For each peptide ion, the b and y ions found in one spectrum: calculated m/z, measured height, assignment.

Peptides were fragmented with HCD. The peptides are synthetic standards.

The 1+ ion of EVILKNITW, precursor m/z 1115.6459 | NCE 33
(205.097, 20) [y1]
(229.118, 839) [b2]
(306.145, 100) [y2]
(342.202, 999) [b3]
(455.286, 270) [b4]
(583.381, 90) [b5]
(661.367, 260) [y5]
(697.424, 639) [b6]
(774.451, 80) [y6]
(810.508, 260) [b7]
(887.535, 30) [y7]

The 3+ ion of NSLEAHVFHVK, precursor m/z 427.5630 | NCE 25
(147.113, 210) [y1]
(192.124, 10) [y3^2+]
(202.082, 200) [b2]
(246.181, 140) [y2]
(315.166, 40) [b3]
(315.192, 60) [y5^2+]
(383.240, 70) [y3]
(383.722, 230) [y6^2+]
(419.240, 589) [y7^2+]
(483.761, 999) [y8^2+]
(530.309, 240) [y4]
(540.303, 919) [y9^2+]
(583.819, 829) [y10^2+]
(629.377, 230) [y5]
(766.436, 100) [y6]
(837.473, 100) [y7]
(966.516, 40) [y8]

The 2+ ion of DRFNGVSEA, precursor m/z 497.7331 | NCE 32
(219.098, 104) [y2]
(272.135, 52) [b2]
(295.638, 52) [b5^2+]
(306.130, 219) [y3]
(388.688, 83) [b7^2+]
(419.204, 94) [b3]
(533.247, 156) [b4]
(590.268, 937) [b5]
(689.337, 999) [b6]
(776.369, 947) [b7]
(905.411, 312) [b8]

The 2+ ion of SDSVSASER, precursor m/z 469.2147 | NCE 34
(175.119, 200) [y1]
(203.066, 290) [b2]
(290.098, 170) [b3]
(304.162, 30) [y2]
(391.194, 80) [y3]
(462.231, 160) [y4]
(549.263, 999) [y5]
(648.331, 230) [y6]
(735.363, 370) [y7]

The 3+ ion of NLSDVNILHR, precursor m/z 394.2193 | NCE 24
(156.593, 20) [y2^2+]
(175.119, 200) [y1]
(213.135, 60) [y3^2+]
(228.134, 210) [b2]
(269.677, 70) [y4^2+]
(312.178, 519) [y2]
(315.166, 10) [b3]
(326.698, 250) [y5^2+]
(376.232, 370) [y6^2+]
(425.262, 739) [y3]
(430.193, 30) [b4]
(433.746, 210) [y7^2+]
(477.262, 999) [y8^2+]
(529.262, 80) [b5]
(533.804, 100) [y9^2+]
(538.346, 240) [y4]
(643.305, 10) [b6]
(652.389, 390) [y5]
(751.457, 90) [y6]
(866.484, 30) [y7]
(953.516, 10) [y8]

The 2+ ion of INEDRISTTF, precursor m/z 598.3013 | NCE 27
(166.086, 819) [y1]
(228.134, 380) [b2]
(267.134, 719) [y2]
(357.177, 60) [b3]
(368.182, 60) [y3]
(371.198, 20) [b6^2+]
(414.714, 40) [b7^2+]
(455.214, 20) [y4]
(465.238, 50) [b8^2+]
(484.738, 40) [y8^2+]
(515.762, 70) [b9^2+]
(541.759, 30) [y9^2+]
(628.305, 140) [b5]
(724.399, 120) [y6]
(741.389, 230) [b6]
(828.421, 360) [b7]
(839.426, 290) [y7]
(929.469, 739) [b8]
(968.468, 999) [y8]
(1030.516, 569) [b9]
(1082.511, 969) [y9]

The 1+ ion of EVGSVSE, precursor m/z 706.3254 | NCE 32
(148.060, 138) [y1]
(229.118, 431) [b2]
(235.092, 999) [y2]
(286.140, 190) [b3]
(334.161, 207) [y3]
(373.172, 740) [b4]
(478.214, 138) [y5]

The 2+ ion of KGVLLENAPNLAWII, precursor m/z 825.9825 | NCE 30
(132.102, 20) [y1]
(245.186, 370) [y2]
(285.192, 20) [b3]
(413.245, 20) [b8^2+]
(431.265, 70) [y3]
(461.771, 30) [b9^2+]
(518.793, 320) [b10^2+]
(575.335, 519) [b11^2+]
(610.854, 260) [b12^2+]
(640.403, 70) [b6]
(703.893, 350) [b13^2+]
(754.446, 50) [b7]
(760.435, 50) [b14^2+]
(825.483, 300) [b8]
(826.482, 200) [y7]
(1011.562, 10) [y9]
(1036.579, 240) [b10]
(1149.663, 140) [b11]
(1220.700, 999) [b12]
(1406.779, 200) [b13]

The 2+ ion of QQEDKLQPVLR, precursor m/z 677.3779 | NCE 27
(175.119, 210) [y1]
(257.124, 170) [b2]
(288.203, 70) [y2]
(386.167, 80) [b3]
(387.271, 20) [y3]
(427.285, 150) [y7^2+]
(484.324, 999) [y4]
(484.798, 120) [y8^2+]
(501.194, 50) [b4]
(549.319, 90) [y9^2+]
(612.383, 519) [y5]
(629.289, 40) [b5]
(725.467, 549) [y6]
(742.373, 80) [b6]
(853.562, 250) [y7]
(870.432, 90) [b7]
(968.589, 230) [y8]
(1066.553, 10) [b9]
(1097.631, 390) [y9]
(1179.637, 30) [b10]
(1225.690, 20) [y10]